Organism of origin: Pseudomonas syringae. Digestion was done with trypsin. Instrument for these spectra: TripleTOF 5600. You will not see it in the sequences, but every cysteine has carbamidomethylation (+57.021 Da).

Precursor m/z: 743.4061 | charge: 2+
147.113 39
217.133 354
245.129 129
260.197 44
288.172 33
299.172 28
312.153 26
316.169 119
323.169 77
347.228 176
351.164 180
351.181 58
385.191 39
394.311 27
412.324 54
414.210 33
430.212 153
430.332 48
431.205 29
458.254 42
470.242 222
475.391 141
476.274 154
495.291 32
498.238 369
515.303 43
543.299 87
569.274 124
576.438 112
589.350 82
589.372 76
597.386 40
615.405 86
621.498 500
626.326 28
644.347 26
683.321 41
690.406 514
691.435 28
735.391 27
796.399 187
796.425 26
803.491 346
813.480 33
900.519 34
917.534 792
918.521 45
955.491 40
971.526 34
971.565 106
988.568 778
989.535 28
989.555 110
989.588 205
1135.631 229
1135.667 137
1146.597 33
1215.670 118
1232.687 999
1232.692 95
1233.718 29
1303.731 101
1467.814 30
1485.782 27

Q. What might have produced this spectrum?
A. (-17.03)-QAAPFANITLESLK
How sure: near certain, 99%

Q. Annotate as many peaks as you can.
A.
1232.687  y11
917.534  y8
988.568  y9
690.406  y6
498.238  b5
217.133  PF-CO internal
803.491  y7
1135.631  y10
470.242  a5
796.399  b8
351.164  b4
347.228  y3
476.274  y4
430.212  PFAN internal
245.129  PF internal
569.274  b6
316.169  APF internal
1215.670  y11-NH3
1303.731  y12
589.350  y5
323.169  a4
260.197  y2
458.254  y4-H2O
683.321  b7
147.113  y1
900.519  y8-NH3
971.526  y9-NH3
299.172  ANI internal

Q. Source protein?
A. Sugar ABC transporter substrate-binding protein (YA0595_06975, A0AAW4DXH0), residues 358 to 371.

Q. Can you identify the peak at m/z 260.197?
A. The ion observed at m/z 260.197 is y2. It represents the last 2 residues (LK), charge 1+.